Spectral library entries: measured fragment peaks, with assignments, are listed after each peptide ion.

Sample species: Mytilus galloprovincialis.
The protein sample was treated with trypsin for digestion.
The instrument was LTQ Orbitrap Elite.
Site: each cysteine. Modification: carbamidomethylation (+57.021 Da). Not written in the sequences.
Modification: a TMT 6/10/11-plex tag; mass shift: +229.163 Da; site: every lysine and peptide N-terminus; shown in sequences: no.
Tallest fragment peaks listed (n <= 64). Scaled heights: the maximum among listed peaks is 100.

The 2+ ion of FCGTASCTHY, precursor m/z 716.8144
110.071|100.0 "immonium H";
113.181|4.7;
113.435|5.0;
133.043|6.9 "immonium C(cam)";
156.077|7.4;
211.120|11.0;
217.066|4.2;
230.170|16.6 "intact tag";
233.477|4.6;
239.394|5.5;
251.247|30.0;
255.249|4.5;
255.262|31.6;
259.274|36.2;
272.287|4.8;
276.842|4.3;
277.194|4.6;
280.299|4.3;
302.378|4.4;
319.139|19.1 "y2";
337.404|4.5;
349.245|6.8 "a1";
351.376|4.1;
356.821|4.4;
361.749|4.4;
377.238|7.2 "b1";
414.534|4.6;
416.820|6.8;
425.219|5.0;
497.841|4.8;
499.255|5.2;
524.574|9.0;
530.707|6.5;
534.740|6.0;
536.829|5.2;
537.272|8.3 "b2";
593.504|6.2;
594.292|16.8 "b3";
609.921|5.1;
667.344|6.5 "a4";
694.345|5.8;
695.338|21.1 "b4";
719.005|5.9;
720.842|5.9;
738.384|9.1 "a5";
766.378|20.5 "b5";
785.637|5.5;
793.035|6.5;
817.895|5.9;
835.400|11.0 "b6-H2O";
853.408|20.4 "b6";
868.553|6.6;
883.124|6.9;
904.086|6.0;
928.059|5.8;
985.440|11.1;
1076.829|7.6;
1087.245|8.9;
1166.442|7.3;
1305.692|10.3;
1307.695|7.6;
1346.175|7.9;
1423.074|9.6;
1435.448|8.7
Match confidence: near certain, 99%

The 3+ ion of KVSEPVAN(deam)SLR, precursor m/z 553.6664
102.054|4.5 "immonium E";
110.071|23.6;
112.087|3.1 "immonium R-NH3";
116.070|3.8;
120.080|20.8;
136.075|4.4;
156.113|4.5;
158.092|9.4 "y1-NH3";
167.093|3.3;
169.134|10.8;
173.128|9.0;
173.149|4.2;
175.119|38.4 "y1";
176.159|3.0;
188.159|3.9;
197.129|7.2;
201.123|3.7;
230.170|42.0 "intact tag";
247.195|3.7;
253.254|76.1;
255.248|38.0;
255.260|86.1;
257.255|35.5;
259.262|23.6;
259.274|100.0;
271.176|7.1 "y2-NH3";
288.204|3.1 "y2";
358.207|3.9 "y3-NH3";
375.234|71.7 "y3";
401.214|3.6;
433.308|3.1;
444.256|4.7;
451.788|3.9 "b4++";
472.251|2.8 "y4-H2O";
473.234|4.9 "y4-NH3";
486.323|5.6;
490.261|21.0 "y4";
500.317|3.8 "b5++";
530.369|3.1;
532.378|5.3;
561.299|15.0 "y5";
614.384|3.4;
717.451|7.3;
742.439|7.1;
745.440|5.8;
747.455|5.8;
757.420|29.6 "y7";
859.590|2.9;
874.572|5.7 "a4";
902.569|6.1 "b4";
926.409|3.0;
928.476|3.3;
951.537|4.9;
973.490|4.9 "y9";
1004.897|2.8;
1008.262|2.8;
1072.562|6.0 "y10";
1200.010|2.9;
1266.239|3.3;
1344.722|6.2;
1345.724|8.4;
1349.308|3.3;
1350.749|10.1;
1559.977|3.3
Match confidence: near certain, 99%

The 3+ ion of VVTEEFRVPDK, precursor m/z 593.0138
102.055|3.2 "immonium E";
110.071|3.2;
112.087|3.6 "immonium R-NH3";
115.086|3.2;
120.081|16.0 "immonium F";
136.076|5.1;
158.092|2.6;
167.093|20.4;
175.119|5.2;
186.152|2.8;
188.159|4.3;
230.170|51.0 "intact tag";
231.097|2.4;
253.254|64.9;
255.249|28.0;
255.261|68.8;
257.255|24.4;
259.262|18.8;
259.274|100.0;
276.065|2.2;
277.154|2.2;
287.150|6.2;
293.242|2.2;
301.244|11.6 "a1";
329.238|16.1 "b1";
360.139|2.4 "internal TEE";
376.276|25.2 "y1";
377.237|4.3;
400.311|2.4 "a2";
418.243|3.4;
428.306|10.2 "b2";
431.226|2.9;
491.302|7.1 "y2";
529.355|6.4 "b3";
540.301|10.1;
588.356|37.7 "y3";
604.306|10.6;
625.390|2.3;
630.405|4.5 "a4";
651.400|3.4;
653.387|8.3;
658.397|17.6 "b4";
687.424|7.7 "y4";
759.441|5.5 "a5";
787.439|23.6 "b5";
798.385|5.6;
834.462|2.7;
934.502|3.9 "b6";
951.528|5.7;
982.537|2.7;
1014.456|2.3;
1073.578|3.0 "b7-NH3";
1127.535|2.7;
1244.618|4.2;
1246.626|5.3;
1262.635|5.1;
1265.646|3.3;
1291.651|4.3;
1294.667|3.9;
1461.768|9.1;
1463.778|6.1;
1465.773|5.2;
1468.786|13.1;
1620.897|4.9
Match confidence: near certain, 99%

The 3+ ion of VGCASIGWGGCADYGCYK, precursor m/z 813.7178
110.071|15.5;
120.081|10.2;
132.081|10.7;
133.043|26.2 "immonium C(cam)";
136.076|35.1 "immonium Y";
141.102|7.1;
159.092|69.8 "immonium W";
167.093|11.5;
204.080|6.6 "internal CA-CO";
216.113|10.8 "internal GW-CO";
218.060|10.4 "internal GC";
230.170|55.6 "intact tag";
232.075|5.9 "internal CA";
244.108|10.7 "internal GW";
247.086|6.6;
248.181|5.7;
251.102|7.1;
251.247|83.4;
253.254|31.8;
255.249|20.7;
255.261|95.3;
256.129|7.8;
257.255|33.1;
259.262|19.2;
259.275|97.7;
275.081|7.2 "internal GGC";
301.130|5.5 "internal GWG";
301.244|7.3 "a1";
329.239|10.9 "b1";
347.102|8.6 "internal CAD";
358.151|7.2 "internal GWGG";
376.275|42.3 "y1";
386.260|9.7 "b2";
518.297|11.4 "a3";
539.339|33.5 "y2";
546.292|29.8 "b3";
589.333|19.1 "a4";
617.327|43.0 "b4";
676.366|27.8 "a5";
686.348|27.0 "b5-H2O";
699.369|16.4 "y3";
704.359|100.0 "b5";
756.389|63.1 "y4";
771.440|7.3;
789.448|33.4 "a6";
799.430|7.7 "b6-H2O";
817.446|34.6 "b6";
874.465|77.0 "b7";
919.452|26.0 "y5";
931.492|6.0;
1032.549|24.4 "a8";
1034.482|25.7 "y6";
1060.541|7.1 "b8";
1105.517|7.7 "y7";
1117.564|8.4 "b9";
1174.580|6.7 "b10";
1464.034|7.2;
1503.490|5.9;
1521.671|8.4;
1694.498|6.1;
1744.449|6.2;
1810.309|5.9;
1880.065|5.7;
1993.252|6.2
Match confidence: near certain, 99%

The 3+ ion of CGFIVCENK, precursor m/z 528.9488
110.071|13.7;
120.081|40.2 "immonium F";
133.043|23.4 "immonium C(cam)";
136.076|38.8;
139.150|7.2;
143.118|7.1;
175.119|8.0;
200.669|8.1;
212.434|7.3;
218.535|7.2;
223.786|7.2;
230.170|77.7 "intact tag";
231.531|7.0;
244.024|7.0;
251.248|63.7;
253.255|57.0;
255.249|37.1;
255.261|100.0;
259.262|21.3;
259.275|74.1;
321.311|7.6;
344.364|9.4;
376.276|35.4 "y1";
378.986|8.5;
379.517|8.8;
383.338|8.7;
388.239|15.2;
390.201|9.0 "b1";
416.234|33.6;
447.223|35.0 "b2";
455.695|14.6;
471.050|11.3;
490.319|15.2 "y2";
513.332|10.2;
515.068|7.9;
516.803|9.0;
523.343|36.8;
536.810|8.9;
566.296|51.0 "a3";
594.290|78.5 "b3";
600.533|8.8;
618.077|11.6;
619.370|22.1;
639.439|10.9;
655.933|9.6;
669.849|8.0;
677.865|11.1;
679.380|30.9 "a4";
679.433|12.2;
707.375|29.7 "b4";
718.447|10.2;
779.391|13.0 "y4";
788.193|13.1;
821.826|10.6;
834.118|10.9;
843.352|13.8;
896.520|12.3;
980.913|13.5;
1044.572|13.0;
1083.538|14.2;
1147.733|13.5;
1208.927|20.9;
1318.382|13.3;
1335.272|15.7
Match confidence: near certain, 99%